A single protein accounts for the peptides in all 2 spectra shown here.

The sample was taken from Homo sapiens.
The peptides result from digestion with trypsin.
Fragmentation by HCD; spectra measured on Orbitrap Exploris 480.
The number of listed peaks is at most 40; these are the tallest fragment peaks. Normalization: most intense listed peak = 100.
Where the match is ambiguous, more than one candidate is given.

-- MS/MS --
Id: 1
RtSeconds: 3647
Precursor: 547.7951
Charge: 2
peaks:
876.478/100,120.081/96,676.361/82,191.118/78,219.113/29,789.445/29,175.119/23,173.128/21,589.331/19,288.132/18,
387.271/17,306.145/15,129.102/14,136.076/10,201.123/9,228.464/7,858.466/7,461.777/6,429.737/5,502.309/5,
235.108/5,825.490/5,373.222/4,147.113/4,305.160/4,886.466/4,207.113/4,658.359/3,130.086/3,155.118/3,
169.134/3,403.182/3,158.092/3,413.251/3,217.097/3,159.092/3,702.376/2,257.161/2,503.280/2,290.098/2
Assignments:
m/z 175.119: y1 +R
m/z 387.271: y3 +LV
m/z 589.331: y5 +SD
m/z 676.361: y6 +S
m/z 789.445: y7 +L
m/z 876.478: y8 +S
m/z 219.113: b2 +AF
m/z 306.145: b3 +S
m/z 158.092: y1-NH3
m/z 257.161: y2-NH3
m/z 858.466: y8-H2O
m/z 429.737: y8-H2O^2
m/z 288.132: b3-H2O
m/z 191.118: a2
m/z 173.128: int(SL-CO)
m/z 201.123: int(SL)
m/z 207.113: int(FS-CO)
m/z 217.097: int(FS-H2O)
m/z 235.108: int(FS)
m/z 290.098: int(SSD)
m/z 403.182: int(LSSD)
m/z 120.081: imm. F
Best match: AFSLSSDLVR
Match probability: 99%

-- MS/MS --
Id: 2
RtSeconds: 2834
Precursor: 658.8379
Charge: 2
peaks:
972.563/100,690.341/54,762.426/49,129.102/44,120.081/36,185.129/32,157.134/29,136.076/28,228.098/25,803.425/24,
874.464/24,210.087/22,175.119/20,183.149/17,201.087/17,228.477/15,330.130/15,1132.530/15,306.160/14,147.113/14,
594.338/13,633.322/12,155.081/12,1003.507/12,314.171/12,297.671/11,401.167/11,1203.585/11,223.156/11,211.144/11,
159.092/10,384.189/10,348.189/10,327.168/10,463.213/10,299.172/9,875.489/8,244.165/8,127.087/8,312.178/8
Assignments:
m/z 147.113: y1 +K
m/z 348.189: y3 +NS
m/z 463.213: y4 +D
m/z 633.322: y6 +GL
m/z 690.341: y7 +G
m/z 803.425: y8 +L
m/z 874.464: y9 +A
m/z 1003.507: y10 +E
m/z 1203.585: y12 +AE
m/z 185.129: b2 +IA
m/z 314.171: b3 +E
m/z 129.102: y1-H2O
m/z 157.134: a2
m/z 299.172: int(ALGG)
m/z 330.130: int(AEE)
m/z 401.167: int(AEEA)
Best match: IAEEALGGLDNSK
Match probability: 99%

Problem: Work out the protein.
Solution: Zinc finger and SCAN domain-containing protein 30 (ZSCAN30, Q86W11).

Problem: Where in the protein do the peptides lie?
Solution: IAEEALGGLDNSK (224-236), AFSLSSDLVR (337-346).

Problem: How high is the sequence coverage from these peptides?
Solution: 5%, that is 23 of 494 residues.